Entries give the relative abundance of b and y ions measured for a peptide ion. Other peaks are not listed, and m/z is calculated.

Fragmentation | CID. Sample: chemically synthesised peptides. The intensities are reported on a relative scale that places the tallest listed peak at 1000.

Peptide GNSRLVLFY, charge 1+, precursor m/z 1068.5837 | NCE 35
[329.150, 13] "y2"
[415.205, 227] "b4"
[442.234, 6] "y3"
[528.289, 99] "b5"
[541.302, 10] "y4"
[627.357, 141] "b6"
[654.386, 9] "y5"
[740.441, 355] "b7"
[810.487, 88] "y6"
[887.510, 1000] "b8"
[897.519, 176] "y7"
[1011.562, 15] "y8"

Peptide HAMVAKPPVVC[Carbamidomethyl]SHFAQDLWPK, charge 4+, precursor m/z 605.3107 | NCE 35
[209.103, 54] "b2"
[220.110, 2] "b4 2+"
[244.166, 73] "y2"
[245.804, 7] "b7 3+"
[272.168, 12] "y4 2+"
[278.155, 6] "b8 3+"
[311.178, 4] "b9 3+"
[340.144, 31] "b3"
[368.202, 81] "b7 2+"
[381.198, 7] "y9 3+"
[393.711, 2] "y6 2+"
[397.544, 2] "b11 3+"
[410.208, 13] "y10 3+"
[426.555, 9] "b12 3+"
[429.229, 7] "y7 2+"
[430.245, 23] "y3"
[439.212, 71] "b4"
[466.263, 31] "b9 2+"
[472.241, 82] "b13 3+"
[496.575, 9] "y12 3+"
[502.764, 24] "y8 2+"
[510.249, 146] "b5"
[515.797, 24] "b10 2+"
[521.264, 45] "b14 3+"
[529.598, 20] "y13 3+"
[543.329, 131] "y4"
[571.293, 24] "y9 2+"
[587.629, 262] "b16 3+"
[594.299, 1000] "y15 3+"
[614.809, 8] "y10 2+"
[625.971, 217] "b17 3+"
[638.344, 122] "b6"
[639.328, 53] "b12 2+"
[658.356, 31] "y5"
[660.677, 23] "y17 3+"
[663.666, 88] "b18 3+"
[693.700, 68] "y18 3+"
[694.824, 9] "y11 2+"
[707.858, 84] "b13 2+"
[725.692, 101] "b19 3+"
[737.380, 195] "y19 3+"
[744.359, 52] "y12 2+"
[761.059, 127] "y20 3+"
[781.392, 27] "b14 2+"
[786.414, 74] "y6"
[793.893, 50] "y13 2+"
[816.911, 20] "b15 2+"
[832.450, 6] "b8"
[842.419, 229] "y14 2+"
[857.452, 77] "y7"
[890.946, 287] "y15 2+"
[931.518, 8] "b9"
[938.453, 14] "b17 2+"
[990.512, 10] "y17 2+"
[994.995, 50] "b18 2+"
[1004.520, 35] "y8"
[1088.035, 1] "b19 2+"
[1141.579, 6] "y9"
[1190.617, 2] "b11"
[1228.611, 1] "y10"
[1414.708, 1] "b13"
[1487.710, 1] "y12"

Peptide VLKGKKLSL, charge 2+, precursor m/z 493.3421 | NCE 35
[213.160, 81] "b2"
[219.134, 92] "y2"
[294.708, 3] "y5 2+"
[323.218, 17] "y6 2+"
[327.737, 15] "b6 2+"
[332.218, 20] "y3"
[341.255, 27] "b3"
[384.279, 61] "b7 2+"
[387.266, 1000] "y7 2+"
[398.276, 32] "b4"
[427.795, 413] "b8 2+"
[443.808, 446] "y8 2+"
[460.313, 110] "y4"
[526.371, 42] "b5"
[588.408, 37] "y5"
[645.429, 548] "y6"
[654.466, 59] "b6"
[767.550, 104] "b7"
[773.524, 454] "y7"
[854.582, 46] "b8"
[886.608, 14] "y8"

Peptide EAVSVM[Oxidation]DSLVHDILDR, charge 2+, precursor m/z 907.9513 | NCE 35
[290.146, 40] "y2"
[300.155, 16] "b3"
[387.187, 32] "b4"
[403.230, 113] "y3"
[486.256, 32] "b5"
[516.314, 269] "y4"
[534.296, 45] "y9 2+"
[592.784, 33] "b11 2+"
[631.341, 333] "y5"
[633.291, 74] "b6"
[650.298, 23] "b12 2+"
[665.327, 112] "y11 2+"
[706.840, 49] "b13 2+"
[714.861, 138] "y12 2+"
[748.318, 106] "b7"
[758.377, 376] "y13 2+"
[768.400, 718] "y6"
[807.911, 382] "y14 2+"
[835.350, 78] "b8"
[843.430, 136] "y15 2+"
[867.468, 1000] "y7"
[948.434, 76] "b9"
[980.552, 147] "y8"
[1047.503, 68] "b10"
[1067.584, 438] "y9"
[1182.611, 304] "y10"
[1184.562, 158] "b11"
[1299.589, 161] "b12"
[1329.647, 266] "y11"
[1412.673, 135] "b13"
[1428.715, 33] "y12"
[1515.747, 63] "y13"
[1525.757, 59] "b14"
[1614.816, 6] "y14"
[1640.784, 131] "b15"

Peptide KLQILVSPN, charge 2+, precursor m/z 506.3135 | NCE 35
[230.114, 153] "y2"
[242.168, 3] "b4 2+"
[242.186, 3] "b2"
[317.146, 852] "y3"
[348.244, 1] "b6 2+"
[370.245, 16] "b3"
[391.760, 1] "b7 2+"
[416.214, 36] "y4"
[440.287, 9] "b8 2+"
[483.329, 70] "b4"
[529.298, 53] "y5"
[596.413, 65] "b5"
[642.382, 23] "y6"
[695.481, 1000] "b6"
[770.441, 3] "y7"
[782.513, 158] "b7"
[879.566, 1] "b8"
[883.525, 1] "y8"

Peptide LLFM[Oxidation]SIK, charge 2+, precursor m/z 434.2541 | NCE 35
[147.113, 12] "y1"
[227.175, 235] "b2"
[260.197, 5] "y2"
[321.170, 23] "y5 2+"
[347.229, 18] "y3"
[374.244, 15] "b3"
[377.712, 16] "y6 2+"
[494.264, 43] "y4"
[521.279, 8] "b4"
[608.311, 5] "b5"
[641.333, 1000] "y5"
[721.395, 18] "b6"
[754.417, 66] "y6"

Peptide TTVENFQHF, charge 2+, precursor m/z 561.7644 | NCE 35
[166.086, 17] "y1"
[203.103, 217] "b2"
[302.171, 38] "b3"
[303.145, 204] "y2"
[346.661, 6] "y5 2+"
[411.182, 7] "y6 2+"
[431.204, 343] "y3"
[431.214, 343] "b4"
[460.717, 567] "y7 2+"
[479.225, 164] "b8 2+"
[511.241, 92] "y8 2+"
[545.257, 97] "b5"
[578.272, 246] "y4"
[692.315, 572] "y5"
[692.325, 572] "b6"
[820.384, 70] "b7"
[821.358, 695] "y6"
[920.426, 1000] "y7"
[957.442, 32] "b8"
[1021.474, 15] "y8"

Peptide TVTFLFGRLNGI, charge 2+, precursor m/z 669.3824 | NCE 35
[189.123, 4] "y2"
[201.123, 48] "b2"
[302.171, 78] "b3"
[303.166, 129] "y3"
[315.190, 6] "y6 2+"
[416.250, 102] "y4"
[445.266, 61] "y8 2+"
[449.239, 76] "b4"
[461.761, 59] "b8 2+"
[518.303, 46] "b9 2+"
[518.801, 41] "y9 2+"
[562.324, 281] "b5"
[569.324, 377] "y10 2+"
[572.352, 149] "y5"
[575.324, 1000] "b10 2+"
[603.835, 749] "b11 2+"
[629.373, 787] "y6"
[709.392, 251] "b6"
[766.413, 81] "b7"
[776.441, 912] "y7"
[889.525, 299] "y8"
[922.515, 507] "b8"
[1035.599, 488] "b9"
[1036.594, 419] "y9"
[1137.641, 309] "y10"
[1149.641, 149] "b10"
[1206.663, 51] "b11"

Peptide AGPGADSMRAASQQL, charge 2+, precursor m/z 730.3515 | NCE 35
[226.119, 9] "b3"
[260.160, 116] "y2"
[283.140, 16] "b4"
[354.177, 78] "b5"
[387.217, 7] "y7 2+"
[388.219, 40] "y3"
[422.193, 16] "b9 2+"
[469.204, 95] "b6"
[475.251, 177] "y4"
[493.230, 17] "b11 2+"
[496.253, 7] "y9 2+"
[536.746, 25] "b12 2+"
[546.288, 44] "y5"
[556.236, 31] "b7"
[589.285, 5] "y11 2+"
[600.775, 244] "b13 2+"
[617.325, 116] "y6"
[664.804, 863] "b14 2+"
[666.322, 1000] "y13 2+"
[687.277, 63] "b8"
[694.833, 89] "y14 2+"
[773.426, 123] "y7"
[843.378, 173] "b9"
[904.467, 73] "y8"
[914.415, 182] "b10"
[985.452, 746] "b11"
[991.499, 207] "y9"
[1072.484, 234] "b12"
[1106.526, 178] "y10"
[1177.563, 34] "y11"
[1200.543, 365] "b13"
[1234.584, 19] "y12"
[1331.637, 2] "y13"

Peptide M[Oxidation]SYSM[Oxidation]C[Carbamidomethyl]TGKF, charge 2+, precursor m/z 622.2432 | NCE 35
[235.075, 305] "b2"
[294.181, 141] "y2"
[351.203, 409] "y3"
[380.162, 87] "y6 2+"
[398.138, 427] "b3"
[423.678, 35] "y7 2+"
[452.250, 276] "y4"
[485.170, 242] "b4"
[505.210, 163] "y8 2+"
[539.704, 620] "b9 2+"
[548.726, 90] "y9 2+"
[612.281, 367] "y5"
[632.205, 103] "b5"
[759.316, 219] "y6"
[792.236, 122] "b6"
[846.348, 1000] "y7"
[893.284, 378] "b7"
[950.305, 478] "b8"
[1009.412, 470] "y8"
[1078.400, 113] "b9"
[1096.444, 93] "y9"

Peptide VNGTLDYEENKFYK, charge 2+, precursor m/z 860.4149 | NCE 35
[271.140, 17] "b3"
[310.176, 135] "y2"
[372.188, 39] "b4"
[457.245, 252] "y3"
[479.237, 4] "y7 2+"
[485.272, 30] "b5"
[560.769, 59] "y8 2+"
[585.340, 90] "y4"
[600.299, 126] "b6"
[618.283, 56] "y9 2+"
[632.296, 16] "b11 2+"
[674.825, 134] "y10 2+"
[699.382, 248] "y5"
[705.830, 17] "b12 2+"
[725.348, 110] "y11 2+"
[753.859, 901] "y12 2+"
[763.362, 43] "b7"
[787.362, 32] "b13 2+"
[810.881, 636] "y13 2+"
[828.425, 439] "y6"
[892.405, 45] "b8"
[957.468, 437] "y7"
[1021.447, 39] "b9"
[1120.531, 1000] "y8"
[1135.490, 31] "b10"
[1235.558, 788] "y9"
[1263.585, 83] "b11"
[1348.642, 316] "y10"
[1410.654, 176] "b12"
[1449.690, 48] "y11"
[1506.711, 115] "y12"
[1573.717, 175] "b13"
[1620.754, 7] "y13"